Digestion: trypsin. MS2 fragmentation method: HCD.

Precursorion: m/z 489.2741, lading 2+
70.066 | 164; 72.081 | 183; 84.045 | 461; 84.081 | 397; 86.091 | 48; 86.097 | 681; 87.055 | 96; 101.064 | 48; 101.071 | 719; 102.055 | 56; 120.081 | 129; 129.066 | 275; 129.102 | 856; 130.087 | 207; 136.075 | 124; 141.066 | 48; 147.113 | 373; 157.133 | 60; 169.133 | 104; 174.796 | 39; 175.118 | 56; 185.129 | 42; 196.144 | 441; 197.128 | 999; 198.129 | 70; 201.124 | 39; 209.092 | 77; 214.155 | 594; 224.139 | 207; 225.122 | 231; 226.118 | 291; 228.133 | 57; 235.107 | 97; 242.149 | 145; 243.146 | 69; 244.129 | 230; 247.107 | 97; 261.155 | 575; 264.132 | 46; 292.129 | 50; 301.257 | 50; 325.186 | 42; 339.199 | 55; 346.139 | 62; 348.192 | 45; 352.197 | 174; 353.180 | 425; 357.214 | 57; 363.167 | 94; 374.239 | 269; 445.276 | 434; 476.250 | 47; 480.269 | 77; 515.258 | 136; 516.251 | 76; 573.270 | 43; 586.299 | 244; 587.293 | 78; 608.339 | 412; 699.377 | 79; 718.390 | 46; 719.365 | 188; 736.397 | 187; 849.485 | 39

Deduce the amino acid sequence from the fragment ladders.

The precursor sits at m/z 489.2741 with charge 2+, so the neutral mass is 976.534 Da.

y ladder (C-terminus first), start = water + proton (19.018):
y1 147.113: +128.095 = K
y2 261.155: +114.042 = N
y3 374.239: +113.084 = L/I
y4 445.276: +71.037 = A
y5 608.339: +163.063 = Y
y6 736.397: +128.058 = Q
y7 849.485: +113.088 = L/I
The whole peptide (MH+) lies 128.06 above the last y ion, matching Q

Spectrum assigned to QIQYALNK (calc. 976.534 Da). These steps cannot tell L from I.

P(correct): 99%
Assignments: 84.045 (Q-17 immonium), 84.081 (K-17 immonium), 86.097 (L/I immonium), 87.055 (N immonium), 101.071 (a1), 129.102 (y1-18), 130.087 (y1-17), 136.075 (Y immonium), 147.113 (y1), 157.133 (int(AL-28)), 185.129 (int(AL)), 214.155 (a2), 224.139 (b2-18), 225.122 (b2-17), 228.133 (int(LN)), 235.107 (int(YA)), 242.149 (b2), 243.146 (y2-18), 244.129 (y2-17), 261.155 (y2), 264.132 (int(QY-28)), 292.129 (int(QY)), 348.192 (int(YAL)), 352.197 (b3-18), 353.180 (b3-17), 357.214 (y3-17), 363.167 (int(QYA)), 374.239 (y3), 445.276 (y4), 476.250 (int(IQYA)), 480.269 (precursor-18^2), 515.258 (b4-18), 586.299 (b5-18), 608.339 (y5), 699.377 (b6-18), 719.365 (y6-17), 736.397 (y6), 849.485 (y7)